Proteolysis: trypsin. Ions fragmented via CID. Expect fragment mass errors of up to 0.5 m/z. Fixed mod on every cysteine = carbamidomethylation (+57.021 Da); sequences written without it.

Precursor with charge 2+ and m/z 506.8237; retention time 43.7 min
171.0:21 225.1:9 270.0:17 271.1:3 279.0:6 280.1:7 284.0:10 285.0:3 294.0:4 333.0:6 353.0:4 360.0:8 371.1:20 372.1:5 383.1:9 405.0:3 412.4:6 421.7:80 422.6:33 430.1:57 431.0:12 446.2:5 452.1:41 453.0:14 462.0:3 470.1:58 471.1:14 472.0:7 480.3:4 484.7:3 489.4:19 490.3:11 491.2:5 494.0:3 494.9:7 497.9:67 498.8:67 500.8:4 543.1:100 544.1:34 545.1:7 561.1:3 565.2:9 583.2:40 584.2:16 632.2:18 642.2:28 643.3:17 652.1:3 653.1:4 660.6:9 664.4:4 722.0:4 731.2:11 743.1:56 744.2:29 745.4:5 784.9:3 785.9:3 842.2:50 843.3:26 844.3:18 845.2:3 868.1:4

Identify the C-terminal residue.
It is lysine (K).

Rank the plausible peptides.
1) AVVTVIPSVK - 99%

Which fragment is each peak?
171.0: b2 | 270.0: b3 | 333.0: y3 | 353.0: b4-H2O | 371.1: b4 | 421.7: y8²⁺ | 430.1: y4 | 431.0: y4 13C | 452.1: b5-H2O | 453.0: b5-H2O 13C | 470.1: b5 | 471.1: b5 13C | 497.9: p-H2O²⁺ | 543.1: y5 | 544.1: y5 13C | 565.2: b6-H2O | 583.2: b6 | 584.2: b6 13C | 642.2: y6 | 743.1: y7 | 744.2: y7 13C | 842.2: y8 | 843.3: y8 13C

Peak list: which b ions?
b2, b3, b4, b5 and b6.

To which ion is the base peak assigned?
m/z 543.1: y5, the last 5 residues (IPSVK), charge 1+.

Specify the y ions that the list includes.
y3, y4, y5, y6, y7 and y8.